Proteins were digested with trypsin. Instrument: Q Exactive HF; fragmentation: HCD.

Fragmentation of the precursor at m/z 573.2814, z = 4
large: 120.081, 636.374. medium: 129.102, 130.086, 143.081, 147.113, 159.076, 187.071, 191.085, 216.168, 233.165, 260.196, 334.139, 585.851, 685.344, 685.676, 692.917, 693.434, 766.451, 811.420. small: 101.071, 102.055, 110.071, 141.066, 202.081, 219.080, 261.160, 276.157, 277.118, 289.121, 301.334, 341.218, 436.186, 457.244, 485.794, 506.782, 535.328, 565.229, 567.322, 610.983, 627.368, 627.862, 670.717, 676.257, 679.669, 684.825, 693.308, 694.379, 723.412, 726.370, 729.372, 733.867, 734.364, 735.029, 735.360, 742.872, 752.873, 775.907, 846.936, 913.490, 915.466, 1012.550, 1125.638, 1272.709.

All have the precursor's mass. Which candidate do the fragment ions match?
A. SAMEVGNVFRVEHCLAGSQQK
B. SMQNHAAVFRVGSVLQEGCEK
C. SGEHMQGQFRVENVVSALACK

SMQNHAAVFRVGSVLQEGCEK, option B. Per candidate, the matched b and y ions number 3 for A, 12 for B and 2 for C.

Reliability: 0.99
Peak labels:
mz,ion
120.081,immonium F
147.113,y1
191.085,a2
129.102,y1-H2O
130.086,y1-NH3
811.420,y15^2
846.936,y16^2
436.186,y4
742.872,b14^2
565.229,y5
735.360,y20^3+i
101.071,immonium Q
676.257,y6-NH3
726.370,y13^2
915.466,y17^2
102.055,immonium E
775.907,y14^2
110.071,immonium H
734.364,b14-NH3^2
684.825,b13-NH3^2
276.157,y2
341.218,VLQ internal
733.867,b14-H2O^2
219.080,b2
735.029,y20^3